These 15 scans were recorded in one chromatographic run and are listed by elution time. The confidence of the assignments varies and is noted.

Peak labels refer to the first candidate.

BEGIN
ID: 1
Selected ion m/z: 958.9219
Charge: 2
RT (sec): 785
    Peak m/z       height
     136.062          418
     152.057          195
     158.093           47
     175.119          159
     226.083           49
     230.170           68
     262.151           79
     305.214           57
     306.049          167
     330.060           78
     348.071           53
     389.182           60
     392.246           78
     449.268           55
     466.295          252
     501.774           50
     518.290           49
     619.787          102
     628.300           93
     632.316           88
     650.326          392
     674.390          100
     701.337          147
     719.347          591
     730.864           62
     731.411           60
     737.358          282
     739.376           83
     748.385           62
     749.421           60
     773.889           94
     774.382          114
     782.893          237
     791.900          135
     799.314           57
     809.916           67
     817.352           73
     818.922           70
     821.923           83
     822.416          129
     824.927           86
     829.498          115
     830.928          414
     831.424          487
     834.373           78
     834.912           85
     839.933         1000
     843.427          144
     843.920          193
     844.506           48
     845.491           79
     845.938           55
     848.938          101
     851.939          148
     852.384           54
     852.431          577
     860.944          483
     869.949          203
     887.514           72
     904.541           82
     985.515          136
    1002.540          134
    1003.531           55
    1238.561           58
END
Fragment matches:
* 175.12 = y(1) +R
* 262.15 = y(2) +S
* 650.33 = y(5) +PYQ
* 392.25 = b(1) +[TMTpro]-S
* 449.27 = b(2) +G
* 158.09 = y(1)-NH3
* 632.32 = y(5)-H2O
* 719.35 = y(6)-H3PO4
* 799.31 = y(6)-H2O
* 834.37 = y(7)-H3PO4
* 518.29 = b(3)-H3PO4
* 674.39 = b(4)-H3PO4
* 731.41 = b(5)-H3PO4
* 887.51 = b(6)-H3PO4
* 1002.54 = b(7)-H3PO4
* 501.77 = b(7)-H3PO4++
* 389.18 = internal-PYQ
* 305.21 = whole tag
Match: [TMTpro]-SGS[Phospho]RGRDS[Phospho]PYQSR, 0.95
Matched intensity: 22%

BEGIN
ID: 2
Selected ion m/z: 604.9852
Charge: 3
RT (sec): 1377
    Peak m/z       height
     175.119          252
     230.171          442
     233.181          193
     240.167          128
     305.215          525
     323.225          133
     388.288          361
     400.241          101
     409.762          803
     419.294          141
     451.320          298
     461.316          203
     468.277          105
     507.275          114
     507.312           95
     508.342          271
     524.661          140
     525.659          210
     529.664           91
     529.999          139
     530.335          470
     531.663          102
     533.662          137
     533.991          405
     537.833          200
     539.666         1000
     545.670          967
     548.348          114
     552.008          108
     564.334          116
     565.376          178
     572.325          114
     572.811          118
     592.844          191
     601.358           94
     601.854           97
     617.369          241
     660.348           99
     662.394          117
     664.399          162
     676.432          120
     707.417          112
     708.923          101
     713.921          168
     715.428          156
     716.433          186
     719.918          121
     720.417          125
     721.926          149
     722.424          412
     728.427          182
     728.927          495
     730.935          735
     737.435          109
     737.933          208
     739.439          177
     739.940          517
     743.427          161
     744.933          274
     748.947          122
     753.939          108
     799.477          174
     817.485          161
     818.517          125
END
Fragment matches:
* 451.32 = y(1) +K[TMTpro]
* 508.34 = y(2) +G
* 818.52 = y(5) +PGR
* 409.76 = y(5)++
* 461.32 = b(1) +[TMTpro]-R
* 548.35 = b(2) +S
* 530.34 = b(2)-H2O
* 617.37 = b(3)-H3PO4
* 572.33 = parent-H3PO4+++
* 305.22 = whole tag
Match: [TMTpro]-RSS[Phospho]LS[Phospho]PGRGK[TMTpro], 0.85 or [TMTpro]-RS[Phospho]SLS[Phospho]PGRGK[TMTpro], 0.15
These differ only in where the modification sits.
Matched intensity: 21%

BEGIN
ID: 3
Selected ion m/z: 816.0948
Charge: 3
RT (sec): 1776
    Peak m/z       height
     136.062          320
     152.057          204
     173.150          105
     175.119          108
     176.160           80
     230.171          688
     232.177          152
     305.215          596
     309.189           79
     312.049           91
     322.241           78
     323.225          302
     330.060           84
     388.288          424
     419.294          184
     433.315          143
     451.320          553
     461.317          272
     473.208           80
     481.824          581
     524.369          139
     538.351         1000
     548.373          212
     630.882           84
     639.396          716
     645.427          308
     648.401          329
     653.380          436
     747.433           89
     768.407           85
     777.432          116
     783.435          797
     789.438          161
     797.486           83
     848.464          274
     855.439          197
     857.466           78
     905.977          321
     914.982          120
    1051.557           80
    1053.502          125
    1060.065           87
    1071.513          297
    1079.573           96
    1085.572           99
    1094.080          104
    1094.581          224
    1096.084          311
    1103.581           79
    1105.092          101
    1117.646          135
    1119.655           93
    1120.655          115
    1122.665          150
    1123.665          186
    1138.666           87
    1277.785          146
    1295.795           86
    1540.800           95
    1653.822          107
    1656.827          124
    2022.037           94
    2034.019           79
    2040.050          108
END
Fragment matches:
* 451.32 = y(1) +K[TMTpro]
* 538.35 = y(2) +S
* 653.38 = y(3) +D
* 768.41 = y(4) +D
* 855.44 = y(5) +S
* 1071.51 = y(7) +SE
* 461.32 = b(1) +[TMTpro]-R
* 1053.50 = y(7)-H2O
* 481.82 = b(3)-H3PO4++
* 1277.79 = b(6)-H3PO4
* 639.40 = b(6)-H3PO4++
* 747.43 = b(8)-H3PO4++
* 848.46 = b(10)-H3PO4++
* 905.98 = b(11)-H3PO4++
* 783.44 = parent-H3PO4+++
* 305.22 = whole tag
Match: [TMTpro]-RK[TMTpro]S[Phospho]LSDSESDDSK[TMTpro], 0.95
Matched intensity: 47%

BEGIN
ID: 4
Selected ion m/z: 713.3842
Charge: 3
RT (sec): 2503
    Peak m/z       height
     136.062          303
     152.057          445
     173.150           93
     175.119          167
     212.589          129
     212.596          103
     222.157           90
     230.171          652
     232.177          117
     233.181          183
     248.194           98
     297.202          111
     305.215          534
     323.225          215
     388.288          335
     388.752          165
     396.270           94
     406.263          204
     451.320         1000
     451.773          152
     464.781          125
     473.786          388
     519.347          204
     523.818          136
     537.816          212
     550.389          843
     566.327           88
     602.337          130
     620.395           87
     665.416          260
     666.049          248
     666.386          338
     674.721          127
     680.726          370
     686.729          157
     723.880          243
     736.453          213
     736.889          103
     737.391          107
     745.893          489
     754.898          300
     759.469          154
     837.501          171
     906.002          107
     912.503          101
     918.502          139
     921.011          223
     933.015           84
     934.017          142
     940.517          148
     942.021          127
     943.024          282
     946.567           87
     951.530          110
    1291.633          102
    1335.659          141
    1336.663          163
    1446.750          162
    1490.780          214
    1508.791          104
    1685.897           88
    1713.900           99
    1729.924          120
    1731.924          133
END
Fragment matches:
* 451.32 = y(1) +K[TMTpro]
* 550.39 = y(2) +V
* 665.42 = y(3) +D
* 736.45 = y(4) +A
* 837.50 = y(5) +T
* 406.26 = b(1) +[TMTpro]-T
* 519.35 = b(2) +L
* 620.40 = b(3) +T
* 388.75 = b(4)++ +R
* 759.47 = b(4)-NH3
* 946.57 = b(6)-H3PO4
* 473.79 = b(6)-H3PO4++
* 537.82 = b(7)-H3PO4++
* 602.34 = b(8)-H3PO4++
* 1490.78 = b(11)-H3PO4
* 745.89 = b(11)-H3PO4++
* 680.73 = parent-H3PO4+++
* 305.22 = whole tag
Match: [TMTpro]-TLTRTS[Phospho]QETADVK[TMTpro], 0.85 or [TMTpro]-TLTRT[Phospho]SQETADVK[TMTpro], 0.15
These differ only in where the modification sits.
Matched intensity: 42%

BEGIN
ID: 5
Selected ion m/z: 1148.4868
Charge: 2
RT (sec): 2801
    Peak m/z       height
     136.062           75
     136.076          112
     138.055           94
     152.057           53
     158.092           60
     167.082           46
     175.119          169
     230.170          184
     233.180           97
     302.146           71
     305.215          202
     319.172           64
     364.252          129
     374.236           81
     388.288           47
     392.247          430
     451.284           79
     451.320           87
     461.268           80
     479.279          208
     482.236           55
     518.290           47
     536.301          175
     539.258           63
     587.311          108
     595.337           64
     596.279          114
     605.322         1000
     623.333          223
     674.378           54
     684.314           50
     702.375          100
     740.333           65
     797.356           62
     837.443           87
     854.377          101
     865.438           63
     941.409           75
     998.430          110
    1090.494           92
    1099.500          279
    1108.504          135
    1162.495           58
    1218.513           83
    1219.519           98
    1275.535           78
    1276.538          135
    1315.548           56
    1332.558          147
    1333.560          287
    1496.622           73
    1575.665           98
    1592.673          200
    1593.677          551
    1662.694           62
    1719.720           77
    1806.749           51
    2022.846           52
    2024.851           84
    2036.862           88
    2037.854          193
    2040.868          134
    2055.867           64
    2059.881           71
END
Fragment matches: nothing assigned
Match: no reliable match

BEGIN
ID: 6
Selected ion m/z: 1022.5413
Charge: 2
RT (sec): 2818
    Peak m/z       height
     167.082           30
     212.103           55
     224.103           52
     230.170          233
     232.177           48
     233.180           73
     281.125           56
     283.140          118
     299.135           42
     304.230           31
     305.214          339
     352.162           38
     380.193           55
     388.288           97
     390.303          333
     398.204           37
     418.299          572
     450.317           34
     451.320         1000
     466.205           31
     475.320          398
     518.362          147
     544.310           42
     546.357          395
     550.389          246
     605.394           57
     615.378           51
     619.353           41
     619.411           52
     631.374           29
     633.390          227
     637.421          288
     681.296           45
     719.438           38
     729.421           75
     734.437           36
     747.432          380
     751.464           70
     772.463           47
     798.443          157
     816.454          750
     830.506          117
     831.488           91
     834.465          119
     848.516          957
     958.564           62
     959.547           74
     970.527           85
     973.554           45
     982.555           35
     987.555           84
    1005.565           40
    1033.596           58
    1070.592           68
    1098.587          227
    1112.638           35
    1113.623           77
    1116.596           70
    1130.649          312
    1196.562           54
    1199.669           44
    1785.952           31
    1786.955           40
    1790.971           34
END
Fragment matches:
* 451.32 = y(1) +K[TMTpro]
* 550.39 = y(2) +V
* 637.42 = y(3) +S
* 751.46 = y(4) +N
* 848.52 = y(5) +P
* 1033.60 = y(7) +GQ
* 1130.65 = y(8) +P
* 418.30 = b(1) +[TMTpro]-L
* 475.32 = b(2) +G
* 546.36 = b(3) +A
* 633.39 = b(4) +S
* 747.43 = b(5) +N
* 1196.56 = b(9)
* 619.41 = y(3)-H2O
* 734.44 = y(4)-NH3
* 830.51 = y(5)-H2O
* 831.49 = y(5)-NH3
* 958.56 = y(6)-H2O
* 959.55 = y(6)-NH3
* 1112.64 = y(8)-H2O
* 1113.62 = y(8)-NH3
* 1199.67 = y(9)-H3PO4
* 615.38 = b(4)-H2O
* 729.42 = b(5)-H2O
* 816.45 = b(6)-H3PO4
* 970.53 = b(8)-H3PO4
* 1098.59 = b(9)-H3PO4
* 390.30 = a(1)
* 518.36 = a(3)
* 605.39 = a(4)
* 719.44 = a(5)
* 973.55 = parent-H3PO4++
* 212.10 = internal-PN
* 281.13 = internal-PNS-H2O
* 283.14 = internal-PGQ
* 299.14 = internal-PNS
* 380.19 = internal-PGQP
* 398.20 = internal-PNSV
* 305.21 = whole tag
Match: [TMTpro]-LGASNS[Phospho]PGQPNSVK[TMTpro], 0.99
Matched intensity: 84%

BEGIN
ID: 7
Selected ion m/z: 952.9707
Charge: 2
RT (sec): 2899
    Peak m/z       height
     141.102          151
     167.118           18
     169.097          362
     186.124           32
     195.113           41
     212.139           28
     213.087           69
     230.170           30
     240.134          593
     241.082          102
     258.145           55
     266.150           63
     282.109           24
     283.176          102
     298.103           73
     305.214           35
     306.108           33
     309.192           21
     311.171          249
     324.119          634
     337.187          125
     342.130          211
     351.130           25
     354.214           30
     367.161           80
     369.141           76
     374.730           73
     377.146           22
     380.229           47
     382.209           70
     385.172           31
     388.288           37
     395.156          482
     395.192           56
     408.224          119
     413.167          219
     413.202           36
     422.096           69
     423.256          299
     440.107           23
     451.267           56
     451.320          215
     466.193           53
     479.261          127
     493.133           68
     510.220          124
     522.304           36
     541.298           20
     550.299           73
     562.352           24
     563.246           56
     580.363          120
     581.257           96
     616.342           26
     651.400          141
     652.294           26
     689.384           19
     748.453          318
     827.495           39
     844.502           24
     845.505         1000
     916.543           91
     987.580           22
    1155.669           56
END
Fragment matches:
* 451.32 = y(1) +K[TMTpro]
* 580.36 = y(2) +E
* 651.40 = y(3) +A
* 748.45 = y(4) +P
* 845.51 = y(5) +P
* 916.54 = y(6) +A
* 987.58 = y(7) +A
* 1155.67 = y(9) +PA
* 440.11 = b(3) +[Acetyl]-S[Phospho]ET
* 562.35 = y(2)-H2O
* 827.50 = y(5)-H2O
* 689.38 = y(12)-NH3++
* 241.08 = b(2)-H3PO4
* 342.13 = b(3)-H3PO4
* 422.10 = b(3)-H2O
* 413.17 = b(4)-H3PO4
* 493.13 = b(4)-H2O
* 510.22 = b(5)-H3PO4
* 581.26 = b(6)-H3PO4
* 652.29 = b(7)-H3PO4
* 240.13 = internal-APA
* 266.15 = internal-APP
* 311.17 = internal-APAA
* 337.19 = internal-PAAP
* 395.19 = internal-PPAE
* 408.22 = internal-PAAPA
* 479.26 = internal-PAAPAA
* 305.21 = whole tag
Match: [Acetyl]-S[Phospho]ETAPAAPAAAPPAEK[TMTpro], 0.75 or another sequence or form, 0.25

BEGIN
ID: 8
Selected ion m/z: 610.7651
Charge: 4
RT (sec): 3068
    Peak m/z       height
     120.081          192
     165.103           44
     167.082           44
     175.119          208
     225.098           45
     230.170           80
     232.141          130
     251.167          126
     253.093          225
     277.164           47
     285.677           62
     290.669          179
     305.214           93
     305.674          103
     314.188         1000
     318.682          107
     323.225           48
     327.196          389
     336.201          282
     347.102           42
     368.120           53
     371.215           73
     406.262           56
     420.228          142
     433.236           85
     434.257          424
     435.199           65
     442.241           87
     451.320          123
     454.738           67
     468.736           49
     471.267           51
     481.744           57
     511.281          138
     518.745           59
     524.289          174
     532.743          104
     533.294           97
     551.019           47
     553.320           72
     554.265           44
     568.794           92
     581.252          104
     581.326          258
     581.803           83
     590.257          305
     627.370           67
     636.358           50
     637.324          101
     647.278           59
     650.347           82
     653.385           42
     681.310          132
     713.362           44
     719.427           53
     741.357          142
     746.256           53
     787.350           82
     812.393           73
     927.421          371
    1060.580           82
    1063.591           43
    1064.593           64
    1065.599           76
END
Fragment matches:
* 175.12 = y(1) +R
* 232.14 = y(2) +G
* 251.17 = y(4)++ +LR
* 434.26 = b(1) +[TMTpro]-E
* 581.33 = b(2) +F
* 741.36 = b(3) +C[Carbamidomethyl]
* 812.39 = b(4) +A
* 927.42 = b(5) +D
* 532.74 = b(6)++ +H
* 590.26 = b(7)++ +D
* 371.22 = y(3)-NH3
* 285.68 = y(5)-H3PO4++
* 336.20 = y(6)-H3PO4++
* 442.24 = y(8)-H3PO4++
* 581.25 = b(7)-H2O++
* 681.31 = b(9)-H3PO4++
* 787.35 = b(11)-H3PO4++
* 406.26 = a(1)
* 713.36 = a(3)
* 225.10 = internal-DH-CO
* 253.09 = internal-DH
* 347.10 = internal-C[Carbamidomethyl]AD
* 368.12 = internal-DHD
* 120.08 = Imm-F
* 305.21 = whole tag
Match: [TMTpro]-EFC[Carbamidomethyl]ADHDIS[Phospho]PDTS[Phospho]LRGR, 0.95 or [TMTpro]-EFC[Carbamidomethyl]ADHDIS[Phospho]PDT[Phospho]SLRGR, 0.05
These differ only in where the modification sits.
Matched intensity: 47%

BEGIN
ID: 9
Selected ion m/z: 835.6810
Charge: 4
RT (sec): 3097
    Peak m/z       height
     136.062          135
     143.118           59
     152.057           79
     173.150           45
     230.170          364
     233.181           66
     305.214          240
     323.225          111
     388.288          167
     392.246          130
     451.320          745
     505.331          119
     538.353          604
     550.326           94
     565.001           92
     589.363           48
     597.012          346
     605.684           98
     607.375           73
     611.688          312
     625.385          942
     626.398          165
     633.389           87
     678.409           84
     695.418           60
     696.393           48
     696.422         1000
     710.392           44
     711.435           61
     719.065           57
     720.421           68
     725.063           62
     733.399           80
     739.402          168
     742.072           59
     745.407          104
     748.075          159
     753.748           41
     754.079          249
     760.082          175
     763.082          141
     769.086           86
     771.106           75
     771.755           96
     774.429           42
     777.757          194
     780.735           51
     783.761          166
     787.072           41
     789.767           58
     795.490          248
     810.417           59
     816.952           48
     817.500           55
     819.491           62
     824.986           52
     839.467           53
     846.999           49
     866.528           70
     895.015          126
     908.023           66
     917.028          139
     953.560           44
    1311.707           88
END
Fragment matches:
* 451.32 = y(1) +K[TMTpro]
* 538.35 = y(2) +S
* 625.39 = y(3) +S
* 696.42 = y(4) +A
* 795.49 = y(5) +V
* 866.53 = y(6) +A
* 953.56 = y(7) +S
* 1311.71 = y(11)
* 392.25 = b(1) +[TMTpro]-S
* 505.33 = b(2) +I
* 633.39 = b(3) +Q
* 720.42 = b(4) +S
* 819.49 = b(5) +V
* 626.40 = b(6)++ +K[TMTpro]
* 607.38 = y(3)-H2O
* 678.41 = y(4)-H2O
* 711.44 = b(8)-H3PO4++
* 847.00 = b(10)-H3PO4++
* 305.21 = whole tag
Match: [TMTpro]-SIQSVK[TMTpro]TS[Phospho]RDAS[Phospho]PSSSSAVASSK[TMTpro], 0.70 or [TMTpro]-SIQSVK[TMTpro]T[Phospho]SRDAS[Phospho]PSSSSAVASSK[TMTpro], 0.20
These differ only in where the modification sits.

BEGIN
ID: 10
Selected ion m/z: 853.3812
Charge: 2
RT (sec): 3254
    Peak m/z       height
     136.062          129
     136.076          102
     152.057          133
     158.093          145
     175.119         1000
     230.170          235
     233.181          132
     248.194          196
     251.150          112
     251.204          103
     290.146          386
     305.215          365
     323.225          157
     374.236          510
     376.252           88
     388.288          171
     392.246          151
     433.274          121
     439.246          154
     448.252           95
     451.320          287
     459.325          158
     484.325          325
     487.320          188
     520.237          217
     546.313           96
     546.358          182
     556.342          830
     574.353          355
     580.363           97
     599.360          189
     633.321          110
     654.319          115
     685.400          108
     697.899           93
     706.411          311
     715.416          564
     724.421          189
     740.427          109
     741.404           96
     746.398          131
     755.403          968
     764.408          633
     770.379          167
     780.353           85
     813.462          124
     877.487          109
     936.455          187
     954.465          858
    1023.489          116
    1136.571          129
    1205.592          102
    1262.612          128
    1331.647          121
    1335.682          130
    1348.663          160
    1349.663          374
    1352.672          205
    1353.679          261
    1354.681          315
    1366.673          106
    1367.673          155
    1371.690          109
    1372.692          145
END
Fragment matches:
* 175.12 = y(1) +R
* 290.15 = y(2) +D
* 520.24 = y(4) +TE
* 633.32 = y(5) +L
* 770.38 = y(6) +H
* 954.47 = y(8) +PS
* 158.09 = y(1)-NH3
* 936.46 = y(8)-H2O
* 1023.49 = y(9)-H3PO4
* 1136.57 = y(10)-H3PO4
* 487.32 = b(2)-H3PO4
* 654.32 = b(3)-H3PO4
* 305.22 = whole tag
Match: [TMTpro]-S[Phospho]LS[Phospho]PSHLTEDR, 0.65 or [TMTpro]-S[Phospho]LSPS[Phospho]HLTEDR, 0.30
These differ only in where the modification sits.

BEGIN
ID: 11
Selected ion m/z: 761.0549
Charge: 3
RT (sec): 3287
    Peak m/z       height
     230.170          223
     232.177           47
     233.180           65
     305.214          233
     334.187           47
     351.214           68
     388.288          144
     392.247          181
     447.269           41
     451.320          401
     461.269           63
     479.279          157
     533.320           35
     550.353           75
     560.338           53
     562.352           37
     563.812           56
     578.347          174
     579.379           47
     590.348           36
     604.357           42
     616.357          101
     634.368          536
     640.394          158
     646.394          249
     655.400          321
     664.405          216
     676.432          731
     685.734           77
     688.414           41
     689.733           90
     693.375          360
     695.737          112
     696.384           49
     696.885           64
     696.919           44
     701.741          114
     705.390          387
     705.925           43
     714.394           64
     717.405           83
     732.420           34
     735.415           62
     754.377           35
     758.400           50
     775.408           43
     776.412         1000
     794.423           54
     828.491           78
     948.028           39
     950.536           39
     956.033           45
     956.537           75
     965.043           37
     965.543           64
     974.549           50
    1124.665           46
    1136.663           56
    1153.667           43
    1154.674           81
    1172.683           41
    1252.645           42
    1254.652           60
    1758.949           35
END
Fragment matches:
* 451.32 = y(1) +K[TMTpro]
* 579.38 = y(2) +Q
* 676.43 = y(3) +P
* 392.25 = b(1) +[TMTpro]-S
* 479.28 = b(2) +S
* 578.35 = b(3) +V
* 693.38 = b(4) +D
* 562.35 = y(2)-NH3
* 655.40 = y(9)-H3PO4++
* 461.27 = b(2)-H2O
* 560.34 = b(3)-H2O
* 776.41 = b(5)-H3PO4
* 563.81 = b(8)-H3PO4++
* 754.38 = b(11)-H3PO4++
* 550.35 = a(3)
* 351.21 = internal-PPR
* 305.21 = whole tag
Match: [TMTpro]-SSVDT[Phospho]PPRLST[Phospho]PQK[TMTpro], 0.75 or [TMTpro]-SSVDT[Phospho]PPRLS[Phospho]TPQK[TMTpro], 0.20
These differ only in where the modification sits.

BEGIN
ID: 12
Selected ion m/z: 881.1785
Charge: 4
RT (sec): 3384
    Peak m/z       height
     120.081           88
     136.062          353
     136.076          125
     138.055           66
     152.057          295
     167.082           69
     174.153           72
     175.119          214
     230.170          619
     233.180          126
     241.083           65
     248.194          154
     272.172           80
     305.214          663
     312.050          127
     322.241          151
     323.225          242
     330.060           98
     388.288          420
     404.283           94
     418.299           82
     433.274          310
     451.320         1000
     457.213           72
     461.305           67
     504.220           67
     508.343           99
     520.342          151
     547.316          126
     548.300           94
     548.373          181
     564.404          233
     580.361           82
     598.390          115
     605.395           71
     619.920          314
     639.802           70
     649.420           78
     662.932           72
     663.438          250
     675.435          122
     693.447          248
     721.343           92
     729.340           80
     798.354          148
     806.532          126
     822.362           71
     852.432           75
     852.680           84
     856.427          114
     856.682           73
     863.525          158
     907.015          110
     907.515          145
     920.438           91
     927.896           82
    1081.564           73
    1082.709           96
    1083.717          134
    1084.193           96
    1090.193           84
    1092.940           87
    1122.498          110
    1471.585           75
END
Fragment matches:
* 451.32 = y(1) +K[TMTpro]
* 564.40 = y(2) +L
* 693.45 = y(3) +E
* 806.53 = y(4) +I
* 619.92 = y(5)++ +K[TMTpro]
* 663.44 = y(6)++ +S
* 433.27 = b(1) +[TMTpro]-Q
* 547.32 = b(2) +N
* 920.44 = b(6)
* 1122.50 = b(8) +SD
* 639.80 = b(9)++ +R
* 675.44 = y(3)-H2O
* 927.90 = b(14)-H3PO4++
* 856.68 = parent-H3PO4++++
* 136.08 = Imm-Y
* 305.21 = whole tag
Match: [TMTpro]-QNGSNDSDRYS[Phospho]DNDEDSK[TMTpro]IELK[TMTpro], 0.75 or [TMTpro]-QNGSNDSDRYSDNDEDS[Phospho]K[TMTpro]IELK[TMTpro], 0.10 or [TMTpro]-QNGSNDSDRY[Phospho]SDNDEDSK[TMTpro]IELK[TMTpro], 0.10
These differ only in where the modification sits.

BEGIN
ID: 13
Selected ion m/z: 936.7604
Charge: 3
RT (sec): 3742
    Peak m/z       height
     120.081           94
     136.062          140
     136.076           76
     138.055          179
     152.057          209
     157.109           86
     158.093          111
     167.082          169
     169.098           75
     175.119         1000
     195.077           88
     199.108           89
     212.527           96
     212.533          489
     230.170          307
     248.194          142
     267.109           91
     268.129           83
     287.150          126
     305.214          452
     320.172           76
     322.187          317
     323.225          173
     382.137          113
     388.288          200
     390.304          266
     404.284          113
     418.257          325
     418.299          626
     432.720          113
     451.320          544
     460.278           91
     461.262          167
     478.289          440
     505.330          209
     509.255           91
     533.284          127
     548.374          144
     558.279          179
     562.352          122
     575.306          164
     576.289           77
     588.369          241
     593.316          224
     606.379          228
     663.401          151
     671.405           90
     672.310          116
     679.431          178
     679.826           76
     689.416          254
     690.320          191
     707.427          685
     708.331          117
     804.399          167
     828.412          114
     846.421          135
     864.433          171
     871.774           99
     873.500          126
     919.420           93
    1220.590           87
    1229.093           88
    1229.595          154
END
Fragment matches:
* 175.12 = y(1) +R
* 478.29 = y(3) +FR
* 593.32 = y(4) +D
* 864.43 = y(7) +GVD
* 432.72 = y(7)++
* 679.83 = y(11)++
* 418.30 = b(1) +[TMTpro]-L
* 505.33 = b(2) +S
* 606.38 = b(3) +T
* 707.43 = b(4) +T
* 157.11 = y(1)-H2O
* 158.09 = y(1)-NH3
* 460.28 = y(3)-H2O
* 461.26 = y(3)-NH3
* 575.31 = y(4)-H2O
* 576.29 = y(4)-NH3
* 846.42 = y(7)-H2O
* 588.37 = b(3)-H2O
* 689.42 = b(4)-H2O
* 873.50 = b(6)-H3PO4
* 390.30 = a(1)
* 679.43 = a(4)
* 199.11 = internal-TP
* 267.11 = internal-HE
* 382.14 = internal-HED
* 120.08 = Imm-F
* 305.21 = whole tag
Match: [TMTpro]-LSTTPS[Phospho]PTNS[Phospho]LHEDGVDDFRR, 0.85 or [TMTpro]-LSTTPS[Phospho]PT[Phospho]NSLHEDGVDDFRR, 0.10 or [TMTpro]-LSTTPSPT[Phospho]NS[Phospho]LHEDGVDDFRR, 0.05
These differ only in where the modification sits.
Matched intensity: 52%

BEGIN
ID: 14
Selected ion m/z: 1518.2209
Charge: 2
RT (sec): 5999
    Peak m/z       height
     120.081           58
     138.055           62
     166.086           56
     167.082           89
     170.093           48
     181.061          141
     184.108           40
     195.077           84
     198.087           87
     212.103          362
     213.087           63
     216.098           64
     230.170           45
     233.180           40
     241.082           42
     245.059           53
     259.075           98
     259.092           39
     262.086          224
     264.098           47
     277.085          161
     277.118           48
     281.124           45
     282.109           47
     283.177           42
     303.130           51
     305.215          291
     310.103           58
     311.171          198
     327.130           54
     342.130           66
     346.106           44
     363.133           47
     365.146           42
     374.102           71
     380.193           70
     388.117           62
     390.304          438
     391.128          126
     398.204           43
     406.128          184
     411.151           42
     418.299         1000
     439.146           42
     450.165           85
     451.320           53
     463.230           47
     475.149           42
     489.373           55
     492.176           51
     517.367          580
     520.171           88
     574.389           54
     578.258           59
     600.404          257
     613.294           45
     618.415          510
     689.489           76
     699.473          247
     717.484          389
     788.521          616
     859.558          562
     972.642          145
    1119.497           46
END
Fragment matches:
* 166.09 = y(1) +F
* 418.30 = b(1) +[TMTpro]-I
* 517.37 = b(2) +V
* 618.42 = b(3) +T
* 717.48 = b(4) +V
* 788.52 = b(5) +A
* 859.56 = b(6) +A
* 972.64 = b(7) +I
* 277.12 = y(2)-H2O
* 1119.50 = y(10)-CH4SO
* 600.40 = b(3)-H2O
* 699.47 = b(4)-H2O
* 390.30 = a(1)
* 489.37 = a(2)
* 689.49 = a(4)
* 184.11 = internal-NP-CO
* 198.09 = internal-SQ-H2O
* 212.10 = internal-NP
* 216.10 = internal-SQ
* 241.08 = internal-EE-H2O
* 259.08 = internal-M[Oxidation]E-H2O
* 259.09 = internal-EE
* 262.09 = internal-NM[Oxidation]
* 277.09 = internal-M[Oxidation]E
* 303.13 = internal-STN
* 311.17 = internal-PNV
* 363.13 = internal-TNM[Oxidation]
* 388.12 = internal-M[Oxidation]EE-H2O
* 391.13 = internal-NM[Oxidation]E
* 398.20 = internal-PNVS
* 406.13 = internal-M[Oxidation]EE
* 450.17 = internal-STNM[Oxidation]
* 492.18 = internal-TNM[Oxidation]E
* 520.17 = internal-NM[Oxidation]EE
* 613.29 = internal-PNVSTN
* 120.08 = Imm-F
* 305.22 = whole tag
Match: [TMTpro]-IVTVAAISQDSNPAT[Phospho]PNVSTNM[Oxidation]EEF, 0.70 or [TMTpro]-IVTVAAISQDS[Phospho]NPATPNVSTNM[Oxidation]EEF, 0.10 or [TMTpro]-IVTVAAISQDSNPATPNVS[Phospho]TNM[Oxidation]EEF, 0.05 or another sequence or form, 0.15
These differ only in where the modification sits.

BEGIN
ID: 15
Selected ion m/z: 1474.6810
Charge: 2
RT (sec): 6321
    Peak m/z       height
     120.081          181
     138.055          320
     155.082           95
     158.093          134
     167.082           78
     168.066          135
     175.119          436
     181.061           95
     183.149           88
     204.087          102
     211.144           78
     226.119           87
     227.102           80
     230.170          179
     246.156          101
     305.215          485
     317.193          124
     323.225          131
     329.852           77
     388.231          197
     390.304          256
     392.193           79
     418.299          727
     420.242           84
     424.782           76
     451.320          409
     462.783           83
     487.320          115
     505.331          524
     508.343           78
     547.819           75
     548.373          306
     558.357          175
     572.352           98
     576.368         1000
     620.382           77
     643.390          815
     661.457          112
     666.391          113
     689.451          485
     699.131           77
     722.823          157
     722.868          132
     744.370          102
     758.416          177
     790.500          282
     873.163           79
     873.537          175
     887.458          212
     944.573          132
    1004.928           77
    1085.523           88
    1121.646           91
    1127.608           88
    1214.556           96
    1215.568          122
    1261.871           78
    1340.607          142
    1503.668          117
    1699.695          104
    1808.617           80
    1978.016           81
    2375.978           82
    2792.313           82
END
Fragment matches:
* 175.12 = y(1) +R
* 246.16 = y(2) +A
* 317.19 = y(3) +A
* 388.23 = y(4) +A
* 572.35 = y(6) +AL
* 643.39 = y(7) +A
* 758.42 = y(8) +D
* 887.46 = y(9) +E
* 418.30 = b(1) +[TMTpro]-L
* 505.33 = b(2) +S
* 576.37 = b(3) +A
* 689.45 = b(4) +I
* 790.50 = b(5) +T
* 1121.65 = b(8) +M[Oxidation]AL
* 158.09 = y(1)-NH3
* 1085.52 = y(11)-H3PO4
* 1214.56 = y(12)-H3PO4
* 487.32 = b(2)-H2O
* 558.36 = b(3)-H2O
* 873.54 = b(6)-CH4SO
* 944.57 = b(7)-CH4SO
* 390.30 = a(1)
* 548.37 = a(3)
* 661.46 = a(4)
* 305.22 = whole tag
* 1215.57 = y(12)-H3PO4 isotope
Match: [TMTpro]-LSAITM[Oxidation]ALQYGS[Phospho]ES[Phospho]EEDAALAAAR, 0.60 or [TMTpro]-LSAITM[Oxidation]ALQY[Phospho]GSES[Phospho]EEDAALAAAR, 0.30
These differ only in where the modification sits.

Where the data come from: Taxon: Mus musculus. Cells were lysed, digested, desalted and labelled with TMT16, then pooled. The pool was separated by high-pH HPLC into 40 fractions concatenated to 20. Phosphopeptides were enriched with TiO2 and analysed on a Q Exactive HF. Experimental condition: run type: fraction series; material: leukemia cells from xenograft; health: CRLF2-rearranged Ph-like B-cell acute lymphoblastic leukemia; treatment: ruxolitinib in vivo; extract: TiO2 phosphopeptide enrichment; mixed channels: ruxolitinib 0, 3, 7, 28, 56 days in two xenograft models; fraction: 10. The peptides result from digestion with trypsin. Acquisition details: instrument Q Exactive HF, fragmentation HCD.